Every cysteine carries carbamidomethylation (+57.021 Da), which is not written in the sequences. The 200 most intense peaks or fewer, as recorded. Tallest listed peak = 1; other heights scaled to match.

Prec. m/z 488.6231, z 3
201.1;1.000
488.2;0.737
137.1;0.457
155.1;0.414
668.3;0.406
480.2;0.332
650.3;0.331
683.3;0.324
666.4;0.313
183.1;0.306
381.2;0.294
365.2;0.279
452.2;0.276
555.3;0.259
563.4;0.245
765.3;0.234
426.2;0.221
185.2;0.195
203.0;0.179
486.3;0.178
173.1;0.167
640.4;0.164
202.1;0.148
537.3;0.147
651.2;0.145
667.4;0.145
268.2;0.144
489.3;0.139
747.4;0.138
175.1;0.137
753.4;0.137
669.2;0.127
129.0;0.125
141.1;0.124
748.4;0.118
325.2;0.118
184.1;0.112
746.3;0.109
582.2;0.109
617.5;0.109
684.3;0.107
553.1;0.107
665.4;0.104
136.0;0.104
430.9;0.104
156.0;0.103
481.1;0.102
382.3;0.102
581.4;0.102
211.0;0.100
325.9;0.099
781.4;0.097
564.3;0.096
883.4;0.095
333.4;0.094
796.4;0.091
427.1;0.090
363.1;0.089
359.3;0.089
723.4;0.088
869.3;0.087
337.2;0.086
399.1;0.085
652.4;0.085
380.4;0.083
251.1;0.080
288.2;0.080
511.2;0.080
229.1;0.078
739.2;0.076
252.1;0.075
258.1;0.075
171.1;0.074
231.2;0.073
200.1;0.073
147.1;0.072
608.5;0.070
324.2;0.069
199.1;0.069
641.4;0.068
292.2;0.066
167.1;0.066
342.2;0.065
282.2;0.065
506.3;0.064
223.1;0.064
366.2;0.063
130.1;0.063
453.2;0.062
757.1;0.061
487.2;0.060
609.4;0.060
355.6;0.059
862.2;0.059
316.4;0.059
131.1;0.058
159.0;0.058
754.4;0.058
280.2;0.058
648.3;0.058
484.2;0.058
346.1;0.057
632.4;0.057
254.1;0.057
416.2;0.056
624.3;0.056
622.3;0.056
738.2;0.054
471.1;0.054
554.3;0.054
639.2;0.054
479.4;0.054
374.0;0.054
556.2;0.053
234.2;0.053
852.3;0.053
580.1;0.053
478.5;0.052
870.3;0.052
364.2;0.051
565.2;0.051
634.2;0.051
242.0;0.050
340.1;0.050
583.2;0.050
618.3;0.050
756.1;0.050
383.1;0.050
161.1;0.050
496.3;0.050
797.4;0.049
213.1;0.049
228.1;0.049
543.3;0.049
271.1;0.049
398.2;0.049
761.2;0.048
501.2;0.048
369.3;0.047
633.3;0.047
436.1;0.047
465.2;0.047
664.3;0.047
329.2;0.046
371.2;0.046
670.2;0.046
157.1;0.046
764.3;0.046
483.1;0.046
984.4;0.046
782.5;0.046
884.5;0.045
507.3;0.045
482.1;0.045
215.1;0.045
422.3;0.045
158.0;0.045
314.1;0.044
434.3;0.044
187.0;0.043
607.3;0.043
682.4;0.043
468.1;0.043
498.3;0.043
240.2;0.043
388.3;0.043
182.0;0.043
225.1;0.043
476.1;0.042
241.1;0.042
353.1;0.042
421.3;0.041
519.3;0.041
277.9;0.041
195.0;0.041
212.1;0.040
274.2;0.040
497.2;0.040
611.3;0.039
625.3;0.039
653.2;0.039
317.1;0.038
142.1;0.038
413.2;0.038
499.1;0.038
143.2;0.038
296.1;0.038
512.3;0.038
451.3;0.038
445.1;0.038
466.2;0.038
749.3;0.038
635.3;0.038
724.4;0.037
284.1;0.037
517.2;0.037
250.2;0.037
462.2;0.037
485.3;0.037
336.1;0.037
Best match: R[Label:13C(6)15N(4)]LTVTSLQETGLK[Label:13C(6)15N(2)] [very strong]
Calculated mass: 1462.8474 Da; Precursor error: +0.0 ppm; Intensity explained: 30%; Bonds covered: 11 of 12; Source protein: Filamin-C (FLNC, Q14315); Location: 2410-2422; Protein's organism: Homo sapiens; Observed mass: 1462.847 Da
Peak annotations: 137.1 (y1-H2O), 155.1 (y1), 668.3 (b6), 480.2 (b4), 650.3 (b6-H2O), 683.3 (y6), 666.4 (y6-NH3), 381.2 (b3), 452.2 (a4), 555.3 (y5), 563.4 (b5-H2O), 426.2 (y4), 537.3 (y5-H2O), 651.2 (b6-H2O M+1), 667.4 (y6-NH3 M+1), 268.2 (y2), 669.2 (b6 M+1), 325.2 (y3), 684.3 (y6 M+1), 481.1 (b4 M+1), 382.3 (b3 M+1), 581.4 (b5), 781.4 (b7), 883.4 (y8), 796.4 (y7), 399.1 (y7^2), 280.2 (b2), 556.2 (y5 M+1), 797.4 (y7 M+1), 782.5 (b7 M+1), 884.5 (y8 M+1)

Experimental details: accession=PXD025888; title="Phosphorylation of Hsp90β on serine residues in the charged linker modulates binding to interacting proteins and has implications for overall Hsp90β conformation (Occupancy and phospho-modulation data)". Sample from Homo sapiens. Tandem mass spectra were obtained on Orbitrap Fusion. Expect fragment mass errors of up to 0.5 m/z.